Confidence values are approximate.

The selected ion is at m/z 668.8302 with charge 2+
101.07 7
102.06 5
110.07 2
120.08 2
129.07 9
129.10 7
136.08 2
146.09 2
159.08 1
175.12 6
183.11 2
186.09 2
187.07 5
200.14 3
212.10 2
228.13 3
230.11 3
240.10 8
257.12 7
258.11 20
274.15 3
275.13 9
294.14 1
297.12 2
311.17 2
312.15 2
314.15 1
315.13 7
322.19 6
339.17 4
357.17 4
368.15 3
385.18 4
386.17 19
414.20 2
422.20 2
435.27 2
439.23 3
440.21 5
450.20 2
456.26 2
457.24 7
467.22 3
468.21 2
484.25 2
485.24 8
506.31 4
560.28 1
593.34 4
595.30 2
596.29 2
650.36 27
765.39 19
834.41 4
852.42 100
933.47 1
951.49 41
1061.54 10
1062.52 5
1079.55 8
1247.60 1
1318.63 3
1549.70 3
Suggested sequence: AGQ(+0.98)QVSDGSALFR, probability 0.98
Mods: deamidation on Q3 | Formula: C56H89N17O21 | Error: +3.0 ppm | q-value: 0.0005
Assignments:
a(2)	101.07
imm. F	120.08
b(2)	129.07
internal-SA	159.08
y(1)	175.12
internal-GQ(+0.98)	187.07
internal-QV-CO	200.14
internal-QV	228.13
a(3)	230.11
b(3)-H2O	240.10
b(3)	258.11
internal-GQ(+0.98)Q	315.13
y(2)	322.19
internal-Q(+0.98)QV	357.17
b(4)-H2O	368.15
b(4)	386.17
internal-GQ(+0.98)QV	414.20
y(3)	435.27
a(5)	457.24
b(5)-H2O	467.22
b(5)-NH3	468.21
b(5)	485.24
y(4)	506.31
y(5)	593.34
y(6)	650.36
y(7)	765.39
y(8)-H2O	834.41
y(8)	852.42
y(9)	951.49
y(10)-H2O	1061.54
y(10)-NH3	1062.52
y(10)	1079.55
y(12)-H2O	1247.60

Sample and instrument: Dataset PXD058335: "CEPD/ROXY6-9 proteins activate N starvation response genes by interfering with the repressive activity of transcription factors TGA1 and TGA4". Biological source: Arabidopsis thaliana. Recorded for this sample: strain: Col-0; material: root; treatment: biotin 150 µM, 1 h; extract: streptavidin pull-down of biotinylated proteins. Proteolytic enzyme: trypsin. Acquisition was done on Q Exactive HF. Charge deconvolution was applied to those fragments whose charge was readable.